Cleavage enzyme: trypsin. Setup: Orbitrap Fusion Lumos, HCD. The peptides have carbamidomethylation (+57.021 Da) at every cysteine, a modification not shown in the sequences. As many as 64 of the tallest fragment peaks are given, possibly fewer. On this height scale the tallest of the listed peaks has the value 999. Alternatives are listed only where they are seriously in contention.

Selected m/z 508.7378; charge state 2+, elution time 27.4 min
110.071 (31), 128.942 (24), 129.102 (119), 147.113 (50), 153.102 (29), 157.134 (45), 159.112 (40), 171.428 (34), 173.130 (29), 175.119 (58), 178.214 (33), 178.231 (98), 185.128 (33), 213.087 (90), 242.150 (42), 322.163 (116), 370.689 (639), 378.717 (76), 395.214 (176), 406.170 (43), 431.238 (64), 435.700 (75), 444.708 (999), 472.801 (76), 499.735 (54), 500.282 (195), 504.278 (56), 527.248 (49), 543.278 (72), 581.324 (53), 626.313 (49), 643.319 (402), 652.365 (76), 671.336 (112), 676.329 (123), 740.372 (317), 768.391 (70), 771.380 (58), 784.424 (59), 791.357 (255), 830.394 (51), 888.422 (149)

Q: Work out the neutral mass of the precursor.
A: In daltons, 1015.461, from (m/z − 1.00728) × 2.

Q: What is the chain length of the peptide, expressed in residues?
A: Its length is 10 residues.

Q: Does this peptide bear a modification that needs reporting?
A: No, none to report.

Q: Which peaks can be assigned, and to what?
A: {"y1": 175.119, "y4": 504.278, "y6": 676.329, "y7": 791.357, "y8²⁺": 444.708, "y8-H2O²⁺": 435.700, "p-H2O²⁺": 499.735}

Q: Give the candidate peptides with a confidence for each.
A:
1) GAPDGDDLTR 99%

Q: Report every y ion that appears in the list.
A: y1, y4, y6, y7 and y8.

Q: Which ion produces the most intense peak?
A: m/z 444.708 is due to y8²⁺, that is, the last 8 residues (PDGDDLTR), charge 2+.

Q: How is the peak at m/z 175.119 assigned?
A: The annotation at m/z 175.119 is y1, which stands for the last residue (R), charge 1+.